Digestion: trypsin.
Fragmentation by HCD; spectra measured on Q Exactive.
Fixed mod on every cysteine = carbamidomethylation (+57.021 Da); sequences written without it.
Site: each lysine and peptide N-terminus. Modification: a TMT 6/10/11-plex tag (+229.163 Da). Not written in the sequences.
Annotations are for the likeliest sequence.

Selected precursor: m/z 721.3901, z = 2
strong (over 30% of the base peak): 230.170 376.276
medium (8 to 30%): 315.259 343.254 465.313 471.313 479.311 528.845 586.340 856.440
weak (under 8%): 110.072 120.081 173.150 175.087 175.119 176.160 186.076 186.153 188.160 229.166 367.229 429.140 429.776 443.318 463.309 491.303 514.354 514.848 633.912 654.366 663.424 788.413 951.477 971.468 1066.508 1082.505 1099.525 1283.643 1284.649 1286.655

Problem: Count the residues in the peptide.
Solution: 7 amino acid residues.

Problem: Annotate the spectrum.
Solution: 376.28: y1+ +K, 491.30: y2+ +D, 654.37: y3+ +Y, 856.44: y4+ +W[+15.9949], 971.47: y5+ +D, 1099.53: y6+ +Q, 343.25: b1+ +I, 471.31: b2+ +Q, 586.34: b3+ +D, 788.41: b4+ +W[+15.9949], 951.48: b5+ +Y, 1066.51: b6+ +D, 1082.51: y6-NH3+, 315.26: a1+, 443.32: a2+, 230.17: whole tag

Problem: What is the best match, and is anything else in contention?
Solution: IQDW[+15.9949]YDK 90%

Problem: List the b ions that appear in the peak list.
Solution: b1, b2, b3, b4, b5 and b6.